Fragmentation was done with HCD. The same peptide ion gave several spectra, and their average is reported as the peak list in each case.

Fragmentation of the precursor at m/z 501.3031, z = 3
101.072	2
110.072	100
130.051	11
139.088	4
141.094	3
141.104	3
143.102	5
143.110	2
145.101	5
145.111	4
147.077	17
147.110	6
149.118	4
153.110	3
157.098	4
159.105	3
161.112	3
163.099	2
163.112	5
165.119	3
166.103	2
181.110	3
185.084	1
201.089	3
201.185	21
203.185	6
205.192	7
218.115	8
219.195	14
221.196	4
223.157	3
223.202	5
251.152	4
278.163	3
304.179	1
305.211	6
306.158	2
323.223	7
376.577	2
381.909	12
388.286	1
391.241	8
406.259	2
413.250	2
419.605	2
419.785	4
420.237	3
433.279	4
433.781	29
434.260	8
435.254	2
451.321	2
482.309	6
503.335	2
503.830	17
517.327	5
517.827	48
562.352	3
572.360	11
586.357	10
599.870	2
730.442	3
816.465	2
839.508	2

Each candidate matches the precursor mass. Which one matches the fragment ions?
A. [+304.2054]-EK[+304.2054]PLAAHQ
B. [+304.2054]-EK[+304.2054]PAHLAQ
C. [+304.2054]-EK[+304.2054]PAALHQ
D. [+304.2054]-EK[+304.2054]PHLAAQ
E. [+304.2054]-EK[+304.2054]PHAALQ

B: [+304.2054]-EK[+304.2054]PAHLAQ. Compare the matched b and y ions: 4 for A, 7 for B, 5 for C, 5 for D and 5 for E.

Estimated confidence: 99%
Annotation: [(147.077, "y1"), (218.115, "y2"), (434.260, "b1"), (433.781, "b2++"), (482.309, "b3++"), (517.827, "b4++"), (586.357, "b5++"), (130.051, "y1-NH3"), (201.089, "y2-NH3"), (406.259, "a1"), (223.157, "int(HL-CO)"), (251.152, "int(HL)"), (306.158, "int(PAH)"), (101.072, "immonium Q"), (110.072, "immonium H"), (305.211, "cleaved tag")]